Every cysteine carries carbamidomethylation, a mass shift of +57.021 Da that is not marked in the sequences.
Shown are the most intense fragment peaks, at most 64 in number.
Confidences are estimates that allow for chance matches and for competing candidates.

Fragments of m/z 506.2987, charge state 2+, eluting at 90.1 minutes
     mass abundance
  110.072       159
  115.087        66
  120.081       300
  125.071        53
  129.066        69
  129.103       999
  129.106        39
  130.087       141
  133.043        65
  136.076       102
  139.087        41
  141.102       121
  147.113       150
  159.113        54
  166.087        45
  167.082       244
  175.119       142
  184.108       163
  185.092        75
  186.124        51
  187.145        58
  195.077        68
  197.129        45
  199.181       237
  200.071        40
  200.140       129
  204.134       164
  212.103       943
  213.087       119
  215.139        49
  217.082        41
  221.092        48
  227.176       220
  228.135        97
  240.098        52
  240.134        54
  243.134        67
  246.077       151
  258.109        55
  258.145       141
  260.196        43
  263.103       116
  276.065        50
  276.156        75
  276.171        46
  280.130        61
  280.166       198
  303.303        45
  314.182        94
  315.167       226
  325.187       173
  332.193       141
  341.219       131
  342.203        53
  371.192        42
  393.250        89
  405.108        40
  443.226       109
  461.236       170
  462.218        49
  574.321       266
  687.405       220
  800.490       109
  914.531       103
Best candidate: PNILLEQGK (0.99)
Mods: none
Molecular formula: C45H78N12O14
Calculated monoisotopic mass: 1010.5760 Da
Share of listed intensity explained: 52%
Labelled peaks: 129.103 is y1-H2O, 130.087 is y1-NH3, 147.113 is y1, 184.108 is a2, 186.124 is y2-H2O, 195.077 is b2-NH3, 204.134 is y2, 212.103 is b2, 314.182 is y3-H2O, 315.167 is y3-NH3, 325.187 is b3, 332.193 is y3, 341.219 is NIL internal, 371.192 is LEQ internal, 443.226 is y4-H2O, 461.236 is y4, 574.321 is y5, 687.405 is y6, 800.490 is y7, 914.531 is y8

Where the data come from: The biological material was derived from Mus musculus. Experimental condition: strain: C57BL/6J; material: isolated lung alveolar type 2 cells; genotype: wild type (WT/CreERT). The sample was digested using trypsin. Recorded with HCD fragmentation (instrument: Q Exactive HF).